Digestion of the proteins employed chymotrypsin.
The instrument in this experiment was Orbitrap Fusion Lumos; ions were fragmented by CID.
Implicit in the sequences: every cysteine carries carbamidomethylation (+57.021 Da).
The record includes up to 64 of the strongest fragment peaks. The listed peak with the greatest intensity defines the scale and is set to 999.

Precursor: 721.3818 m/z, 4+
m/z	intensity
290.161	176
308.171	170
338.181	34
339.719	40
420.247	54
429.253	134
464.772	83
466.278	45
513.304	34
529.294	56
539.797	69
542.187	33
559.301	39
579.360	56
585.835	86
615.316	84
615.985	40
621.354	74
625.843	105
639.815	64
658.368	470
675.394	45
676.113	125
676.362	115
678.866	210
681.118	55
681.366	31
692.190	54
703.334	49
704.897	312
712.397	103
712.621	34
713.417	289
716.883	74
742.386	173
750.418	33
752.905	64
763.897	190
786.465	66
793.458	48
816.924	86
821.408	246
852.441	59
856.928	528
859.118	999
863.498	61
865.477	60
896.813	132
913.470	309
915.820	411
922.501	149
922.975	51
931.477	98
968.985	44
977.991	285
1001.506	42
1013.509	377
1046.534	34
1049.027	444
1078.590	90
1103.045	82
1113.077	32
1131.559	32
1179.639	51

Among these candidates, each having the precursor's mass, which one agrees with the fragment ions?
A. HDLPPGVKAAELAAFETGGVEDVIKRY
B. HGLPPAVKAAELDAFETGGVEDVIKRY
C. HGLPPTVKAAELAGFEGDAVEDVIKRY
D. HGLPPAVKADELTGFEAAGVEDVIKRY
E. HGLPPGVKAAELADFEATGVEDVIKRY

Choose E, HGLPPGVKAAELADFEATGVEDVIKRY.

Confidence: confident, 99%
Assigned peaks: 290.161 -> b3-H2O, 308.171 -> b3, 338.181 -> y2, 339.719 -> y5^2, 420.247 -> b9-H2O^2, 429.253 -> b9^2, 464.772 -> b10^2, 466.278 -> y3, 529.294 -> b11^2, 539.797 -> y9^2, 559.301 -> b6, 579.360 -> y4, 585.835 -> b12^2, 621.354 -> b13^2, 625.843 -> y11^2, 658.368 -> b7, 678.866 -> b14^2, 716.883 -> prec-H2O^4, 742.386 -> y20^3, 763.897 -> y13^2, 786.465 -> b8, 793.458 -> y6, 816.924 -> b16^2, 821.408 -> y14^2, 852.441 -> b17^2, 856.928 -> y15^2, 859.118 -> y24^3, 896.813 -> y25^3, 913.470 -> y16^2, 915.820 -> y26^3, 922.501 -> y7, 931.477 -> b19^2, 968.985 -> y17-H2O^2, 977.991 -> y17^2, 1013.509 -> y18^2, 1049.027 -> y19^2, 1078.590 -> y9, 1103.045 -> b22^2, 1113.077 -> y20^2, 1179.639 -> y10